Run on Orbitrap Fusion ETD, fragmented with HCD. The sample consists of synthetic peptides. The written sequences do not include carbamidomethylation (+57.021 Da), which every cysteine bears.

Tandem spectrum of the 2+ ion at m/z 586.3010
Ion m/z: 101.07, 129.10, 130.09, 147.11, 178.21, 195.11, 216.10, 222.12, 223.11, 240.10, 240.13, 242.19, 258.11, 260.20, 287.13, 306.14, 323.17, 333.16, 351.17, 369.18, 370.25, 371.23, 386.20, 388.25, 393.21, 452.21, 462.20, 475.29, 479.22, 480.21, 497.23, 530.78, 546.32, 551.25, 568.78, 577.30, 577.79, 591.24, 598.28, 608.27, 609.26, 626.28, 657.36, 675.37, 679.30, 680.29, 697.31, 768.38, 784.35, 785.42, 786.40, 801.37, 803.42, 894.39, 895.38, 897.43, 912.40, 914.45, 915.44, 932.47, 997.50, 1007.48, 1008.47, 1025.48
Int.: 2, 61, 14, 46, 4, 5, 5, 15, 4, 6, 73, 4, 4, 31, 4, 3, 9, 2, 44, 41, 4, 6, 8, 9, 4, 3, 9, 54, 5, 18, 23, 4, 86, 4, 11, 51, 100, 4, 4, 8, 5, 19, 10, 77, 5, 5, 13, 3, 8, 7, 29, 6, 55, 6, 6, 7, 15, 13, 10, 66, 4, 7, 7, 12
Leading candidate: (pyro)-QKEQEASQLK
Posterior probability: 99%
Monoisotopic mass: 1170.5881 Da; Precursor error: -0.5 ppm; Share of listed intensity explained: 94%; Cleavages seen: 9 of 9; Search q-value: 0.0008
Explained peaks:
y1: 147.11
y2: 260.20
y3: 388.25
y4: 475.29
y5: 546.32
y6: 675.37
y7: 803.42
y8: 932.47
y9(2+): 530.78
b2: 240.13
b3: 369.18
b4: 497.23
b5: 626.28
b6: 697.31
b7: 784.35
b8: 912.40
b9: 1025.48
y1-H2O: 129.10
y1-NH3: 130.09
y2-H2O: 242.19
y3-H2O: 370.25
y3-NH3: 371.23
y6-H2O: 657.36
y7-H2O: 785.42
y7-NH3: 786.40
y7-H2O(2+): 393.21
y8-H2O: 914.45
y8-NH3: 915.44
b2-H2O: 222.12
b2-NH3: 223.11
b3-H2O: 351.17
b4-H2O: 479.22
b4-NH3: 480.21
b5-H2O: 608.27
b6-H2O: 679.30
b6-NH3: 680.29
b8-H2O: 894.39
b8-NH3: 895.38
b9-H2O: 1007.48
b9-NH3: 1008.47
a5: 598.28
a9: 997.50
precursor-H2O(2+): 577.30
precursor-NH3(2+): 577.79
int(SQ): 216.10
int(EQ-H2O): 240.10
int(EQ): 258.11
int(ASQ): 287.13
int(KEQ): 386.20
immonium Q: 101.07